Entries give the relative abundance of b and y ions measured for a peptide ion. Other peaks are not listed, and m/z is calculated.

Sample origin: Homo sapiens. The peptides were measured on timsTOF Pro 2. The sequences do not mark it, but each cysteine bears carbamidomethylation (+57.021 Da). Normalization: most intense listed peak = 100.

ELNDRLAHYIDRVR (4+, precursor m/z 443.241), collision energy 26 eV
mass_to_charge = 274.187; relInt = 14; annotation = y2
mass_to_charge = 329.703; relInt = 42; annotation = y5(2+)
mass_to_charge = 411.235; relInt = 100; annotation = y6(2+)
mass_to_charge = 479.764; relInt = 46; annotation = y7(2+)
mass_to_charge = 658.399; relInt = 25; annotation = y5
mass_to_charge = 812.426; relInt = 54; annotation = b7
mass_to_charge = 821.463; relInt = 34; annotation = y6

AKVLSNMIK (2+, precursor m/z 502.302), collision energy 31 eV
mass_to_charge = 260.197; relInt = 16; annotation = y2
mass_to_charge = 299.208; relInt = 87; annotation = b3
mass_to_charge = 391.237; relInt = 37; annotation = y3
mass_to_charge = 412.292; relInt = 57; annotation = b4
mass_to_charge = 505.280; relInt = 18; annotation = y4
mass_to_charge = 592.312; relInt = 100; annotation = y5
mass_to_charge = 613.367; relInt = 40; annotation = b6
mass_to_charge = 705.396; relInt = 37; annotation = y6
mass_to_charge = 744.407; relInt = 97; annotation = b7
mass_to_charge = 804.465; relInt = 57; annotation = y7

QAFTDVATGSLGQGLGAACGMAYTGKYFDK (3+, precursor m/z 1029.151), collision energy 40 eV
mass_to_charge = 347.171; relInt = 49; annotation = b3
mass_to_charge = 546.772; relInt = 22; annotation = y9(2+)
mass_to_charge = 563.246; relInt = 47; annotation = b5
mass_to_charge = 572.271; relInt = 11; annotation = y4
mass_to_charge = 662.314; relInt = 24; annotation = b6
mass_to_charge = 733.352; relInt = 29; annotation = b7
mass_to_charge = 756.336; relInt = 36; annotation = y13(2+)
mass_to_charge = 757.388; relInt = 23; annotation = y6
mass_to_charge = 834.399; relInt = 49; annotation = b8
mass_to_charge = 858.436; relInt = 12; annotation = y7
mass_to_charge = 969.448; relInt = 12; annotation = y18(2+)
mass_to_charge = 997.959; relInt = 27; annotation = y19(2+)
mass_to_charge = 1091.537; relInt = 28; annotation = b11
mass_to_charge = 1126.527; relInt = 44; annotation = y22(2+)
mass_to_charge = 1177.051; relInt = 68; annotation = y23(2+)
mass_to_charge = 1212.570; relInt = 34; annotation = y24(2+)
mass_to_charge = 1262.104; relInt = 11; annotation = y25(2+)
mass_to_charge = 1319.617; relInt = 100; annotation = y26(2+)
mass_to_charge = 1370.141; relInt = 27; annotation = y27(2+)
mass_to_charge = 1443.676; relInt = 40; annotation = y28(2+)
mass_to_charge = 1446.722; relInt = 32; annotation = b15
mass_to_charge = 1479.194; relInt = 15; annotation = y29(2+)
mass_to_charge = 1503.744; relInt = 11; annotation = b16
mass_to_charge = 1511.666; relInt = 13; annotation = y13

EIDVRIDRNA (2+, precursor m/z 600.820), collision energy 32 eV
mass_to_charge = 360.199; relInt = 100; annotation = y3
mass_to_charge = 475.226; relInt = 51; annotation = y4
mass_to_charge = 588.310; relInt = 76; annotation = y5
mass_to_charge = 613.330; relInt = 65; annotation = b5
mass_to_charge = 726.414; relInt = 51; annotation = b6
mass_to_charge = 841.441; relInt = 26; annotation = b7

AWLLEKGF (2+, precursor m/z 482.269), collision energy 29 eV
mass_to_charge = 258.124; relInt = 51; annotation = b2
mass_to_charge = 351.203; relInt = 100; annotation = y3
mass_to_charge = 371.208; relInt = 35; annotation = b3
mass_to_charge = 480.245; relInt = 65; annotation = y4
mass_to_charge = 593.329; relInt = 19; annotation = y5
mass_to_charge = 706.413; relInt = 35; annotation = y6
mass_to_charge = 798.451; relInt = 40; annotation = b7

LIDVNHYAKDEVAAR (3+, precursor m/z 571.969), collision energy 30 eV
mass_to_charge = 342.202; relInt = 27; annotation = b3
mass_to_charge = 416.262; relInt = 73; annotation = y4
mass_to_charge = 428.222; relInt = 50; annotation = b7(2+)
mass_to_charge = 545.304; relInt = 67; annotation = y5
mass_to_charge = 580.296; relInt = 94; annotation = y10(2+)
mass_to_charge = 637.318; relInt = 54; annotation = y11(2+)
mass_to_charge = 660.331; relInt = 50; annotation = y6
mass_to_charge = 686.852; relInt = 28; annotation = y12(2+)
mass_to_charge = 692.373; relInt = 15; annotation = b6
mass_to_charge = 744.365; relInt = 100; annotation = y13(2+)
mass_to_charge = 788.426; relInt = 41; annotation = y7
mass_to_charge = 800.908; relInt = 43; annotation = y14(2+)
mass_to_charge = 859.463; relInt = 28; annotation = y8
mass_to_charge = 1022.527; relInt = 12; annotation = y9
mass_to_charge = 1159.585; relInt = 13; annotation = y10
mass_to_charge = 1273.628; relInt = 46; annotation = y11

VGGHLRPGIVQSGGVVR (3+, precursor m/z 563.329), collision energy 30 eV
mass_to_charge = 401.233; relInt = 32; annotation = y8(2+)
mass_to_charge = 444.264; relInt = 32; annotation = b9(2+)
mass_to_charge = 487.299; relInt = 99; annotation = y5
mass_to_charge = 574.331; relInt = 61; annotation = y6
mass_to_charge = 612.862; relInt = 100; annotation = y12(2+)
mass_to_charge = 620.363; relInt = 36; annotation = b6
mass_to_charge = 669.404; relInt = 48; annotation = y13(2+)
mass_to_charge = 702.389; relInt = 26; annotation = y7
mass_to_charge = 737.934; relInt = 31; annotation = y14(2+)
mass_to_charge = 774.437; relInt = 14; annotation = b8
mass_to_charge = 794.955; relInt = 64; annotation = y16(2+)
mass_to_charge = 801.458; relInt = 30; annotation = y8
mass_to_charge = 986.589; relInt = 26; annotation = b10

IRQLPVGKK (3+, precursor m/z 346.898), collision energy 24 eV
mass_to_charge = 270.192; relInt = 28; annotation = b2
mass_to_charge = 275.208; relInt = 48; annotation = y2
mass_to_charge = 332.229; relInt = 62; annotation = y3
mass_to_charge = 398.251; relInt = 61; annotation = b3
mass_to_charge = 431.298; relInt = 74; annotation = y4
mass_to_charge = 511.335; relInt = 100; annotation = b4
mass_to_charge = 528.350; relInt = 51; annotation = y5
mass_to_charge = 608.388; relInt = 8; annotation = b5

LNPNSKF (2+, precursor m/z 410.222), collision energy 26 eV
mass_to_charge = 228.134; relInt = 43; annotation = b2
mass_to_charge = 294.181; relInt = 17; annotation = y2
mass_to_charge = 325.187; relInt = 17; annotation = b3
mass_to_charge = 381.213; relInt = 35; annotation = y3
mass_to_charge = 495.256; relInt = 17; annotation = y4
mass_to_charge = 592.309; relInt = 22; annotation = y5
mass_to_charge = 706.352; relInt = 100; annotation = y6

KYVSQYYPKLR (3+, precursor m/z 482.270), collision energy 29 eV
mass_to_charge = 338.711; relInt = 42; annotation = y5(2+)
mass_to_charge = 391.234; relInt = 24; annotation = b3
mass_to_charge = 416.298; relInt = 26; annotation = y3
mass_to_charge = 478.266; relInt = 19; annotation = b4
mass_to_charge = 513.351; relInt = 100; annotation = y4
mass_to_charge = 527.788; relInt = 50; annotation = y8(2+)
mass_to_charge = 606.325; relInt = 32; annotation = b5
mass_to_charge = 676.414; relInt = 39; annotation = y5
mass_to_charge = 769.388; relInt = 6; annotation = b6
mass_to_charge = 839.477; relInt = 23; annotation = y6
mass_to_charge = 967.536; relInt = 11; annotation = y7
mass_to_charge = 1054.568; relInt = 29; annotation = y8

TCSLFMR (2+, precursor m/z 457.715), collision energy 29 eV
mass_to_charge = 262.086; relInt = 23; annotation = b2
mass_to_charge = 306.159; relInt = 41; annotation = y2
mass_to_charge = 349.118; relInt = 35; annotation = b3
mass_to_charge = 453.228; relInt = 58; annotation = y3
mass_to_charge = 566.312; relInt = 75; annotation = y4
mass_to_charge = 653.344; relInt = 100; annotation = y5
mass_to_charge = 813.375; relInt = 42; annotation = y6